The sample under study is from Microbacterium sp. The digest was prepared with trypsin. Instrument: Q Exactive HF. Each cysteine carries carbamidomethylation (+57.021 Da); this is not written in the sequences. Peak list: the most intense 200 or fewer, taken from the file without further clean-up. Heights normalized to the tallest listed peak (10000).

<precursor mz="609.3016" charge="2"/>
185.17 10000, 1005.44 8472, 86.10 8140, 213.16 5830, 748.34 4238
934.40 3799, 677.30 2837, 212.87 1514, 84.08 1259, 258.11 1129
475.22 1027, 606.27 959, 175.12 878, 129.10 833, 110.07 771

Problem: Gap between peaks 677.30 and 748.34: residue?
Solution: Gap of 71.04 observed, consistent with residue mass 71.04 for alanine (A).

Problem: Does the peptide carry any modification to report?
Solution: No, there is none to report.

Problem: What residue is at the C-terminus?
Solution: R = arginine.

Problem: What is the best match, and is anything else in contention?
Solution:
#1 LVAGEAAMDNAR (confidence 0.99)

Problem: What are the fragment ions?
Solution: imm L/I (86.10), y1 (175.12), a2 (185.17), b2 (213.16), internal AGE (258.11), y4 (475.22), y5 (606.27), y6 (677.30), y7 (748.34), y9 (934.40), y10 (1005.44)

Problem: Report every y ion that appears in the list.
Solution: y1, y4, y5, y6, y7, y9 and y10.

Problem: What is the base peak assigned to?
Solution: m/z 185.17 is labelled a2, which refers to the first 2 residues (LV), charge 1+, minus CO.